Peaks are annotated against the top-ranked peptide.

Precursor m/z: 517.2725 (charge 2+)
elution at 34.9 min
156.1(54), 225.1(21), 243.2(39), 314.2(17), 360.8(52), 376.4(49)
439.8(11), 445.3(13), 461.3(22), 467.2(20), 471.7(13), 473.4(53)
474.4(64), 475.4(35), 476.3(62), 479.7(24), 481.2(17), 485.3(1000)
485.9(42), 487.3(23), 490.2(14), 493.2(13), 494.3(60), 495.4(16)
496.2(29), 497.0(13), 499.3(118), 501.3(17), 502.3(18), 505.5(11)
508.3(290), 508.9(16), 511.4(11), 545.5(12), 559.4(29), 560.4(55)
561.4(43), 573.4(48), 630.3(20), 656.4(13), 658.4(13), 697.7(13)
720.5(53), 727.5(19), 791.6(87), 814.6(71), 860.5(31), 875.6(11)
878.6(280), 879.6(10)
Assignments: y1 +H (156.1) | y2 +S (243.2) | y4 +M(ox)A (461.3) | y5 +V (560.4) | b2 +(tmt)-MI (474.4) | b3 +V (573.4) | b4 +M(ox) (720.5) | b5 +A (791.6) | b6 +S (878.6) | y2-H2O (225.1) | b6-H2O (860.5) | precursor-H2O 2+ (508.3) | b6 M+1 (879.6)
Proposed peptide: (tmt)-MIVM(ox)ASH
Estimated probability: 99%
Mods: a TMT 6/10/11-plex tag on the N-terminus and oxidation on M4; Molecular formula: C41[13C]4H77N10[15N]O12S2; Precursor error: +0.5 ppm; Matched intensity: 34%; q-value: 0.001; Protein match: T-complex protein 1 subunit theta (CCT8, P50990); Residues: 85-91; Precursor neutral mass: 1032.530 Da; Residues whose order the peaks leave open: M1-I2

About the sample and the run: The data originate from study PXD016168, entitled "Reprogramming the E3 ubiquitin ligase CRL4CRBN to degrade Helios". Sample source (organism): Homo sapiens. Experimental condition: run type: fraction series; strain: Jurkat; material: cells; health: T-cell acute lymphoblastic leukemia cell line; time: 4 hours; tmt channels: vehicle (DMSO) x3, ALV1 1 µM, ALV2 1 µM; fraction: 18. Digestion was done with trypsin. MS/MS on Orbitrap Fusion Lumos, fragmentation by CID. Fragment m/z values are accurate only to about 0.5.